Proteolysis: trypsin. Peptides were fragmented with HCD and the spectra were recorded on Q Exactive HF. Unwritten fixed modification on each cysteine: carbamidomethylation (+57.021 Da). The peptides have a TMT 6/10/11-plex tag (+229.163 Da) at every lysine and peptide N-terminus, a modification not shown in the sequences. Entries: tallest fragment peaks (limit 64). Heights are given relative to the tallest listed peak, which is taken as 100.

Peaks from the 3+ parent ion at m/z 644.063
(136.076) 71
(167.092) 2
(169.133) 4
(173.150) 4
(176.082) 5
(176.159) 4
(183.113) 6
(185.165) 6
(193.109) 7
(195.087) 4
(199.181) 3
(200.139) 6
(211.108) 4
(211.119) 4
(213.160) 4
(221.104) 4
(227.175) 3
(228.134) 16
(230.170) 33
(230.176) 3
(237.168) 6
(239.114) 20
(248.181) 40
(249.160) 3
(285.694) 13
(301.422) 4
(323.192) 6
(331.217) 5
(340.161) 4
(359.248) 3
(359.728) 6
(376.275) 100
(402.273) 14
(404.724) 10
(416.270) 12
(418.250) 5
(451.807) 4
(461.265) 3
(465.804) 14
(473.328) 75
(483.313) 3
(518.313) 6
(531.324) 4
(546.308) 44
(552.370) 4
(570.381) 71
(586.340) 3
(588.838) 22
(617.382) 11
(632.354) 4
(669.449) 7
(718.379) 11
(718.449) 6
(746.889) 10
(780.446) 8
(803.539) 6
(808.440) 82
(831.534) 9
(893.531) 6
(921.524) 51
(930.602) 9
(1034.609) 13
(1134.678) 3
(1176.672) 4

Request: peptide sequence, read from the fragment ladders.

The precursor sits at m/z 644.063 with charge 3+, so the neutral mass is 1929.167 Da.

Series: y; read from: C-terminus; start: water plus a proton (19.018):
y1 376.275: +357.257 = K(+229.16)
y2 473.328: +97.053 = P
y3 570.381: +97.053 = P
y4 669.449: +99.068 = V
Subtract the last y ion from the whole peptide (MH+): 1260.73 = an open gap

For the b series, read from the N-terminus and start from a proton (1.007):
b1 331.217: +330.210 = T with the terminal +229.16
b2 418.250: +87.033 = S
b3 546.308: +128.058 = Q
b5 808.440: +262.132 = a gap that fits V + Y (order open)
b6 921.524: +113.084 = L/I
b7 1034.609: +113.085 = L/I

From b 1034.609, y 669.449 and the neutral mass: 227.12 = a gap that fits A + R, or L/I + N, or Q + V (order open)

That gives TSQ[gap 262.132]LL[gap 227.12]VPPK; these steps do not settle the rest. Read L as L or I.

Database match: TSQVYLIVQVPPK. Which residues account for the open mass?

262.132 = VY (calculated 262.132)
227.12 = VQ (calculated 227.127)
Its calculated mass is 1929.170 Da, and the precursor gives 1929.167.

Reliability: 99%
Peak identities: 136.076 [imm. Y], 185.165 [int IV-CO], 199.181 [int LI-CO], 200.139 [int QV-CO], 213.160 [int IV], 227.175 [int LI], 228.134 [int QV], 230.170 [intact tag], 237.168 [y2^2], 285.694 [y3^2], 331.217 [b1], 359.248 [y1-NH3], 376.275 [y1], 418.250 [b2], 473.328 [y2], 518.313 [a3], 546.308 [b3], 552.370 [y3-H2O], 570.381 [y3], 669.449 [y4], 780.446 [a5], 808.440 [b5], 893.531 [a6], 921.524 [b6], 1034.609 [b7]